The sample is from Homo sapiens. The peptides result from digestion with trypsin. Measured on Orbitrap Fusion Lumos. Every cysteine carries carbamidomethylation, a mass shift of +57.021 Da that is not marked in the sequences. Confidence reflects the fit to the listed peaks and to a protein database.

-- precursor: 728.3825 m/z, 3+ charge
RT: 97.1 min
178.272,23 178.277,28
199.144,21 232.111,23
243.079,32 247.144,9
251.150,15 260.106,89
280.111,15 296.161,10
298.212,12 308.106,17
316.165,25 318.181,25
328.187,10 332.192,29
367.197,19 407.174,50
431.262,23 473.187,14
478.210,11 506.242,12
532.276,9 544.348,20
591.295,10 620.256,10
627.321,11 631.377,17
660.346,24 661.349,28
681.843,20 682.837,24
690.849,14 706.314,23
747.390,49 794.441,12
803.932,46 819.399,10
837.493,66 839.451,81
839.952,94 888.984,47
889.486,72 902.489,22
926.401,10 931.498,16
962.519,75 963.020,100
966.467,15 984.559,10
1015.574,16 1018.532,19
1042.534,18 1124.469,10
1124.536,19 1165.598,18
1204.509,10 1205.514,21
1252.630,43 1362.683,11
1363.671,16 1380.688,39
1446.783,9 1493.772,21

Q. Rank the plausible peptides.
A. VCFVALIQSFSHYSIVGQK (0.99)

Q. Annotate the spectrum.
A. 232.111 -> a(2) | 247.144 -> int. FV | 260.106 -> b(2) | 280.111 -> int. CF-28 | 298.212 -> int. ALI | 308.106 -> int. CF | 318.181 -> int. FVA | 332.192 -> y(3) | 407.174 -> b(3) | 431.262 -> y(4) | 478.210 -> int. CFVA | 506.242 -> b(4) | 544.348 -> y(5) | 631.377 -> y(6) | 681.843 -> y(12)-18^2+ | 690.849 -> y(12)^2+ | 747.390 -> y(13)^2+ | 794.441 -> y(7) | 803.932 -> y(14)^2+ | 839.451 -> y(15)^2+ | 839.952 -> y(15)^2+ isotope | 888.984 -> y(16)^2+ | 889.486 -> y(16)^2+ isotope | 931.498 -> b(8) | 962.519 -> y(17)^2+ | 963.020 -> y(17)^2+ isotope | 1018.532 -> b(9) | 1042.534 -> y(18)^2+ | 1165.598 -> b(10) | 1252.630 -> b(11) | 1362.683 -> y(12)-18 | 1363.671 -> y(12)-17 | 1380.688 -> y(12) | 1493.772 -> y(13)

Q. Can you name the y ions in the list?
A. y3, y4, y5, y6, y7, y12, y13, y14, y15, y16, y17 and y18.